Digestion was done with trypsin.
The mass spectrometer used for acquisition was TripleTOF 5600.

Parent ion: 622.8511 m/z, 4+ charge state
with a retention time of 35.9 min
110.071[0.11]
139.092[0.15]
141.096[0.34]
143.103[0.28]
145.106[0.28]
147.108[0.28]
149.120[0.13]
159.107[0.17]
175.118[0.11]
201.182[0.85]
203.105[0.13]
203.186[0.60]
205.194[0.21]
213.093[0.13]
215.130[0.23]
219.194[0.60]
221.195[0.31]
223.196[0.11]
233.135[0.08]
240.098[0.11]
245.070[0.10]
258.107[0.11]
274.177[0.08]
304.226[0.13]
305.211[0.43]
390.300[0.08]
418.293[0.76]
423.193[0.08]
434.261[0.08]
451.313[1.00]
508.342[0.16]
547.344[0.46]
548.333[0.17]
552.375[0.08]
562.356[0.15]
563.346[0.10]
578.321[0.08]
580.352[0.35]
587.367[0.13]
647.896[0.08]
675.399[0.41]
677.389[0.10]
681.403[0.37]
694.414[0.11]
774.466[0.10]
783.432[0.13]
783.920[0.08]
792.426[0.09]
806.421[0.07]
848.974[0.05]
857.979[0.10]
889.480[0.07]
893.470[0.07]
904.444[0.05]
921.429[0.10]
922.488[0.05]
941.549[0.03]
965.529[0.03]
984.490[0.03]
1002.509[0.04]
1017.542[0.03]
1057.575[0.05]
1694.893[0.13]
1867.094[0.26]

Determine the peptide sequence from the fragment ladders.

Given a precursor m/z of 622.8511 and a charge of 4+, the neutral mass equals 2487.375 Da.

Beginning at water plus a proton (19.018), read the y ions from the C-terminus:
y1 451.313: +432.295 = K(+304.21)
y2 580.352: +129.039 = E
y3 681.403: +101.051 = T
Whole peptide (MH+) minus the last y ion: 1806.98 = a gap of unknown composition

b ions, from the N-terminus, starting at a proton (1.007):
b1 418.293: +417.286 = L/I with the terminal +304.21
b2 547.344: +129.051 = E
b3 675.399: +128.055 = Q
b4 774.466: +99.067 = V
b5 889.480: +115.014 = D
b ion 1694.893: +805.413 = a gap of unknown composition

Joining the ladders at b 1694.893 and y 681.403: 113.09 = L/I

What the steps support is [iTRAQ8plex]-LEQVD[805.413]LTEK[iTRAQ8plex]; they leave the rest open. Mass does not tell L from I, so L stands for either.

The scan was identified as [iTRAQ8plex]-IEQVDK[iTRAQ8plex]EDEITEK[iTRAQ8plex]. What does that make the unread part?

K[iTRAQ8plex]EDE weighs 805.412, for the gap of 805.413.
The peptide's calculated mass is 2487.384 Da.

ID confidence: firm
Fragment assignments: 451.313 is y1, 418.293 is b1, 547.344 is b2, 305.211 is intact tag, 675.399 is b3, 681.403 is y3, 580.352 is y2, 562.356 is y2-H2O, 1694.893 is b9, 783.432 is b8 2+, 774.466 is b4, 857.979 is y9 2+, 390.300 is a1, 889.480 is b5, 848.974 is y9-H2O 2+